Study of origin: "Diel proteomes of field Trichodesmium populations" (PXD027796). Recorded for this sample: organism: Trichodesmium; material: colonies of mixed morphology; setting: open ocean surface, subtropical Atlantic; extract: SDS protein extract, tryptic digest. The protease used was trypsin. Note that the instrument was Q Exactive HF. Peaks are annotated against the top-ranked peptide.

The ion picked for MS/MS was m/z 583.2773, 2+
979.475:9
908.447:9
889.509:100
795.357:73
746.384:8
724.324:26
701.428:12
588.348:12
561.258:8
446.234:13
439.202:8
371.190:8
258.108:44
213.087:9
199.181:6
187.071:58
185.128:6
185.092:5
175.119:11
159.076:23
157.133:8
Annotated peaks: [(175.119, "y1 +R"), (446.234, "y4 +EAA"), (561.258, "y5 +D"), (724.324, "y6 +Y"), (795.357, "y7 +A"), (908.447, "y8 +I"), (979.475, "y9 +A"), (187.071, "b2 +DA"), (258.108, "b3 +A"), (371.190, "b4 +I"), (159.076, "a2"), (157.133, "int(AI-CO)"), (185.128, "int(AI)")]
Peptide call: DAAIAYDEAAR (near certain)
Modified residues: none
Monoisotopic mass: 1164.5411 Da
Matched intensity: 65%
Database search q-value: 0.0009
Observed mass: 1164.540 Da